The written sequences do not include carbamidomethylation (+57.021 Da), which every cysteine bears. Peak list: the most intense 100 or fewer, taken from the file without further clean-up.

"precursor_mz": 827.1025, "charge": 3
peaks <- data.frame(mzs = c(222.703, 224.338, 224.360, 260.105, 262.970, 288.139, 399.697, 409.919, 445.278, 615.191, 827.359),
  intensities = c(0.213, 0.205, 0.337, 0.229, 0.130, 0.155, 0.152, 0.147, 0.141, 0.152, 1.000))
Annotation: b3 = 260.105, y4 = 445.278
Top candidate: MAGMVLLTSPNSFSSGIDLLKQLG [possible, 60%] or something else [possible, 40%]
Neutral mass: 2478.286 Da

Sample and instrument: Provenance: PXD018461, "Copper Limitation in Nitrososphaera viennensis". The biological material was derived from Nitrososphaera viennensis EN76. Recorded for this sample: strain: EN76; material: cells; treatment: copper limitation (TETA chelator); time: 13 days; extract: TRIzol protein extract. Digestion was done with trypsin. Acquisition instrument: Q Exactive Plus. Fragment peaks have been charge-reduced to 1+ wherever their charge could be determined.